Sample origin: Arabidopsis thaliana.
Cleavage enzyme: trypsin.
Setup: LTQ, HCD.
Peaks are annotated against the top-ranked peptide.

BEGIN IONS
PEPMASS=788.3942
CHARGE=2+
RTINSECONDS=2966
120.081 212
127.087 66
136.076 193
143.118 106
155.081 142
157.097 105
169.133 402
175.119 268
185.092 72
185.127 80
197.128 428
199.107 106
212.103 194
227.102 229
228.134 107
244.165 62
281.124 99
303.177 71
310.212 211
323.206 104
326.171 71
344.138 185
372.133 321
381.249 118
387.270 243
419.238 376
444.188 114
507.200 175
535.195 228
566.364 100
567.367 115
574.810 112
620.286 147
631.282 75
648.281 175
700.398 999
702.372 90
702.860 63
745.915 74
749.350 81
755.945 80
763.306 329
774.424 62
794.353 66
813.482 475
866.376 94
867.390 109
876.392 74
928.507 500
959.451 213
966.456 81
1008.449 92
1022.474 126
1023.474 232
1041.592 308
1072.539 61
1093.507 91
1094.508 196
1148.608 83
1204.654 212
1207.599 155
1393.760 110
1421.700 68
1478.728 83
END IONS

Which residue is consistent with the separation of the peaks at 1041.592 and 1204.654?
The gap equals 163.062 and corresponds to tyrosine (Y), which has a residue mass of 163.063.

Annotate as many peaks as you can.
175.119 y(1) +R, 387.270 y(3) +VL, 700.398 y(6) +PTD, 813.482 y(7) +I, 928.507 y(8) +D, 1041.592 y(9) +L, 1204.654 y(10) +Y, 1421.700 y(12) +GC[Carbamidomethyl], 1478.728 y(13) +G, 155.081 b(2) +PG, 212.103 b(3) +G, 372.133 b(4) +C[Carbamidomethyl], 535.195 b(5) +Y, 648.281 b(6) +L, 763.306 b(7) +D, 876.392 b(8) +I, 127.087 a(2), 344.138 a(4), 507.200 a(5), 620.286 a(6), 199.107 internal PT, 326.171 internal DIP, 136.076 Imm-Y

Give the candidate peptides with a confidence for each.
PGGC[Carbamidomethyl]YLDIPTDVLR
Probability correct: 99%
Other possibilities: n/a

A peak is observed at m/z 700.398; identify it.
Ion: y(6). m/z: 700.398. Corresponds to the last 6 residues (PTDVLR), charge 1+.

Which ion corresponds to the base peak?
The m/z 700.398 peak is y(6), meaning the last 6 residues (PTDVLR), charge 1+.

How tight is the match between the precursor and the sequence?
Calculated m/z 788.3954 implies an error of -1.5 ppm.